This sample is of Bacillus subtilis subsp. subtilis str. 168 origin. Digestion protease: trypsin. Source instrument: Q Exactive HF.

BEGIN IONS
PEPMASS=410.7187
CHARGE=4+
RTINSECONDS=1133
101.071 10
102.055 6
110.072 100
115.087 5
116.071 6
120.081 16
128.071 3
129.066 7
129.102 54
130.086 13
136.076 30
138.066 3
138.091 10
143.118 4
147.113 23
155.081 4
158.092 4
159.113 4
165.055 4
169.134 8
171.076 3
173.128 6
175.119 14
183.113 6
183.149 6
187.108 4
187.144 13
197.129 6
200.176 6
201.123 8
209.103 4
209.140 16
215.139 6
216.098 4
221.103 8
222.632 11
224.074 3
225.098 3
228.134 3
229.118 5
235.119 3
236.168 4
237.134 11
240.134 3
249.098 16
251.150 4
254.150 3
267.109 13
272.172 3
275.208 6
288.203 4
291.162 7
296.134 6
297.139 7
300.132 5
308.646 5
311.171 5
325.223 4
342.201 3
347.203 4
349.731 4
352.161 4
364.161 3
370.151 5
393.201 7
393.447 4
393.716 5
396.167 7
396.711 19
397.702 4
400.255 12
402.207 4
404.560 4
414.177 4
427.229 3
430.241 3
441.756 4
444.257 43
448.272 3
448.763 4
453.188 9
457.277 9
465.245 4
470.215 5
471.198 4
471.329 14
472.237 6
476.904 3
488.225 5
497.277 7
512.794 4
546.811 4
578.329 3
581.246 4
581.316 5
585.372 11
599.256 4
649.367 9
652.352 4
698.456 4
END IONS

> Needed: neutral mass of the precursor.
Evaluating 4 × (m/z − 1.00728) gives 1638.846 Da.

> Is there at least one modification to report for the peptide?
No reportable modification.

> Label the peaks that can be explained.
{"y1": 147.11, "y2": 275.21, "y4": 471.33, "y4++": 236.17, "y5": 585.37, "y6": 698.46, "y6++": 349.73, "y7++": 400.26, "y8++": 457.28, "b2": 267.11, "b3": 414.18, "b4": 471.20, "b5": 599.26, "b5++": 300.13, "b6++": 364.16, "y1-H2O": 129.10, "y1-NH3": 130.09, "y8-H2O++": 448.27, "y8-NH3++": 448.76, "y9-NH3++": 512.79, "b2-H2O": 249.10, "b3-H2O": 396.17, "b4-H2O": 453.19, "b5-H2O": 581.25, "a1": 102.06, "int NPV": 311.17, "int PVK": 325.22, "int HFGQ": 470.22, "immonium Q": 101.07, "immonium H": 110.07, "immonium F": 120.08}

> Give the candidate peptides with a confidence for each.
1. EHFGQQNTINPVKK (confidence 99%)

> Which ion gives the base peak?
m/z 110.072 is identified as immonium H, representing the immonium ion of histidine.